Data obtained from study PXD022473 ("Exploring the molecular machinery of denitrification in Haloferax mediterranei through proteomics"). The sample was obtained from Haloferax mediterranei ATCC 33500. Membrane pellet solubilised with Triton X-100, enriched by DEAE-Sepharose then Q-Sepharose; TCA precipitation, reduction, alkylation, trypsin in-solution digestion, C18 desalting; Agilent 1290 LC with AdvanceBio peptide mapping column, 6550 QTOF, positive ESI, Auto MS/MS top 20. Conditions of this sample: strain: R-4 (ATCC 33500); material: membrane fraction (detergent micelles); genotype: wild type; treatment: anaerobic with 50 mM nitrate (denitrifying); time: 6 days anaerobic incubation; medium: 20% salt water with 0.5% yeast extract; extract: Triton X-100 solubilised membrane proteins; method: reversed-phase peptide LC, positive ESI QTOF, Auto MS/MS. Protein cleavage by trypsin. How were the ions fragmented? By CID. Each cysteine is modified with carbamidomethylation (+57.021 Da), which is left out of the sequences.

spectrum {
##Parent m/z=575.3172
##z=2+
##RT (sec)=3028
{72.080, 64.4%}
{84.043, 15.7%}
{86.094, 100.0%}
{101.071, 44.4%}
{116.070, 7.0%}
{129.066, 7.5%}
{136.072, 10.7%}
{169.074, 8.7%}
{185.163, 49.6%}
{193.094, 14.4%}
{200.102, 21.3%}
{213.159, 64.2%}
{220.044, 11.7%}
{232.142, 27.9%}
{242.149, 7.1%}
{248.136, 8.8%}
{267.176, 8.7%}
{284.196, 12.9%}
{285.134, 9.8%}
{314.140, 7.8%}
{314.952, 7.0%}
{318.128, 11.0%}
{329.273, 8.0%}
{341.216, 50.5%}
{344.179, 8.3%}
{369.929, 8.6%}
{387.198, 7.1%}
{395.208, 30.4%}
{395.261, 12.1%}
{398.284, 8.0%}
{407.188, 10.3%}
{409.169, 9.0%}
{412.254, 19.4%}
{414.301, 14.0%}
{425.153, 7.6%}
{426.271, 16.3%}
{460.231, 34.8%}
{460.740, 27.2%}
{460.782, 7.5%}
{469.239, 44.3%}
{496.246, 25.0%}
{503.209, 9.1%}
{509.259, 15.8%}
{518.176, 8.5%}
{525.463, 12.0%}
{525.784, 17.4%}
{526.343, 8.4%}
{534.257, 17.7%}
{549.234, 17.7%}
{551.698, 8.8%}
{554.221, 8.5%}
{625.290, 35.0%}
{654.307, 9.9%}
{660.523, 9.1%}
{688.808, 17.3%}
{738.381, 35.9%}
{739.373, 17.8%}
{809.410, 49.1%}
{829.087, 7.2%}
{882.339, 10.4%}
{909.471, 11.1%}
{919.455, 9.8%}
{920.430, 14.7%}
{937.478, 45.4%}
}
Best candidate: VLQALETYGR (confident)
Mods: none; Elemental formula: C51H84N14O16; Mass error: +0.8 ppm; Bonds covered: 8 of 9; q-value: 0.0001; From protein: Threonine--tRNA ligase (thrS, I3R5H0); Protein positions: 273-282; Species: Haloferax mediterranei
Annotated peaks: 232.142 = y2, 395.208 = y3, 496.246 = y4, 625.290 = y5, 738.381 = y6, 809.410 = y7, 937.478 = y8, 469.239 = y8++, 525.784 = y9++, 213.159 = b2, 341.216 = b3, 412.254 = b4, 919.455 = y8-H2O, 920.430 = y8-NH3, 460.231 = y8-H2O++, 185.163 = a2, 200.102 = QA internal, 242.149 = LQ internal, 344.179 = LET internal, 426.271 = LQAL internal, 72.080 = imm V, 84.043 = imm E-H2O, 86.094 = imm L/I, 101.071 = imm Q